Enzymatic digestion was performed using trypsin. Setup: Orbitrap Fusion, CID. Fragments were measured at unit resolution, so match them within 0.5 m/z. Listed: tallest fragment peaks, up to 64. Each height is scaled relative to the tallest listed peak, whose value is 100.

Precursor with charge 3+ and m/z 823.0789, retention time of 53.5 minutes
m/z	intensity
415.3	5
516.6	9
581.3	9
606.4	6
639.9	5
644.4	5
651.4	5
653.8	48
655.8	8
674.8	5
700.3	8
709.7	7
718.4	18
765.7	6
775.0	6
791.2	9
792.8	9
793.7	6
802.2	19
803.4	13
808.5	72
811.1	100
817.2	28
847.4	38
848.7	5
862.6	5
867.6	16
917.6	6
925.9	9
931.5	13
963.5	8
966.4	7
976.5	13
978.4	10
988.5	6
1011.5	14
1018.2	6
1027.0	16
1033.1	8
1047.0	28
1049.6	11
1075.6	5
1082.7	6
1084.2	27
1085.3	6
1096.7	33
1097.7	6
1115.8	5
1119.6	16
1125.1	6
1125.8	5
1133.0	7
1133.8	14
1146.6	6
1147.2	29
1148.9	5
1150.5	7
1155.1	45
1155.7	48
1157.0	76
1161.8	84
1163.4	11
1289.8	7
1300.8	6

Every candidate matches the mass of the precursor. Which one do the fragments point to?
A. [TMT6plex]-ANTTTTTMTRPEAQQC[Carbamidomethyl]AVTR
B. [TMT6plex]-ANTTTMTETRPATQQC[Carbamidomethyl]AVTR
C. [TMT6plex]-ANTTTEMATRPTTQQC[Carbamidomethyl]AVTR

Which one? C, [TMT6plex]-ANTTTEMATRPTTQQC[Carbamidomethyl]AVTR. b and y ions matched: 16 for A, 18 for B and 26 for C.

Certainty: 0.99
What each peak is:
- y14 2+, 811.1
- y10, 1161.8
- b10 2+, 653.8
- b6, 847.4
- b18 2+, 1096.7
- b19 2+, 1147.2
- b17 2+, 1047.0
- precursor-H2O 3+, 817.2
- y19 2+, 1084.2
- b5, 718.4
- y18 2+, 1027.0
- b14 2+, 867.6
- b16 2+, 1011.5
- y17 2+, 976.5
- b15 2+, 931.5
- b8, 1049.6
- b7, 978.4
- y16 2+, 925.9
- y10 2+, 581.3
- y8, 963.5
- b9, 1150.5
- y5, 606.4
- y7, 862.6
- b2, 415.3